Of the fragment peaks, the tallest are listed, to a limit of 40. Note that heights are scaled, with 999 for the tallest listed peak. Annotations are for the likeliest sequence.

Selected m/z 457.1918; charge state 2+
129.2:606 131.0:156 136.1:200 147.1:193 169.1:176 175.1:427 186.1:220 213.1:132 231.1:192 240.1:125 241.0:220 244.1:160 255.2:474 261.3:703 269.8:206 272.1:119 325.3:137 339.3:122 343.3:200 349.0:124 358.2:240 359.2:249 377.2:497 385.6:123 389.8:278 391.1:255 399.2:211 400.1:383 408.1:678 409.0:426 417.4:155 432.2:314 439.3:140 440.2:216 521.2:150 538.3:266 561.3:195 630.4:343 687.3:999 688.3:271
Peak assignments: [(169.1, "b2-NH3+"), (175.1, "y1+"), (186.1, "b2+"), (255.2, "b3-H3PO4+"), (325.3, "a3+"), (358.2, "y3-NH3+"), (408.1, "precursor-H3PO4++"), (432.2, "y4+"), (521.2, "b5-H2O+"), (561.3, "y5+"), (630.4, "y6-H3PO4+"), (687.3, "y7-H3PO4+"), (688.3, "y7-H3PO4+ isotope")]
Putative IDs:
- KGS[Phospho]EGAER 0.99
Mods: phosphorylation on S3
Chemical formula: C32H57N12O17P
Calculated mass: 912.3702 Da
Protein: Protein PRRC2B (Prrc2b, Q7TPM1)
Protein positions: 1068-1075
Species: Mus musculus
Neutral mass: 912.369 Da

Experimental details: The sample analysed here came from Mus musculus. The peptides were measured on Orbitrap Fusion Lumos. MS2 resolution: low (0.5 m/z tolerance).